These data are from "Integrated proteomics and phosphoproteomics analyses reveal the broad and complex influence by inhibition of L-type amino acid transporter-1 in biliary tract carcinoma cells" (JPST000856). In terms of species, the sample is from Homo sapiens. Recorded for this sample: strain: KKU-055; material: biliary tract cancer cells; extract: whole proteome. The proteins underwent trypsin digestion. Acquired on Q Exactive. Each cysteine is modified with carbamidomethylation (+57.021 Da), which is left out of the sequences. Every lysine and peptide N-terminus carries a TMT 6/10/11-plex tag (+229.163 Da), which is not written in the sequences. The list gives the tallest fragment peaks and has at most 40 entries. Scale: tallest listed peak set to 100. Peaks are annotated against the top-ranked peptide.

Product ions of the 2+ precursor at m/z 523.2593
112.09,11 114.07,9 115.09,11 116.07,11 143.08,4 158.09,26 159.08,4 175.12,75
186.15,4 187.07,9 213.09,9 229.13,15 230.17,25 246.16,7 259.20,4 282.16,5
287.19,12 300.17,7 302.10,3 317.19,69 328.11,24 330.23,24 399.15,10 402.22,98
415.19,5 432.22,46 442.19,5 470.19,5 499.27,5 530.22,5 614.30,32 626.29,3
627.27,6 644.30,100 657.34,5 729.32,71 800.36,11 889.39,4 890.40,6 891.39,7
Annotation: y_1 at 175.12 | y_2 at 246.16 | y_3 at 317.19 | y_4 at 432.22 | y_6 at 644.30 | b_1 at 287.19 | b_2 at 402.22 | b_3 at 499.27 | b_4 at 614.30 | b_5 at 729.32 | b_6 at 800.36 | y_1-NH3 at 158.09 | y_2-NH3 at 229.13 | y_3-NH3 at 300.17 | y_4-NH3 at 415.19 | y_5-NH3 at 530.22 | y_6-H2O at 626.29 | y_6-NH3 at 627.27 | a_1 at 259.20 | AA-CO internal at 115.09 | AA internal at 143.08 | DA-CO internal at 159.08 | DA internal at 187.07 | DP internal at 213.09 | DDA internal at 302.10 | DPD internal at 328.11 | PDDA internal at 399.15 | PDDAA internal at 470.19 | immonium R-NH3 at 112.09 | whole tag at 230.17
Sequences that fit:
#1 GDPDDAAR, 99%
Calculated monoisotopic mass: 1044.5039 Da
Precursor error: +0.1 ppm
Matched intensity: 90%
Cleavages seen: 7 of 7
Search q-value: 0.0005
Protein match: Neurochondrin (NCDN, Q9UBB6)
Location: 141-148
Organism: Homo sapiens
Neutral mass: 1044.504 Da
Order not fixed by the main ion series: none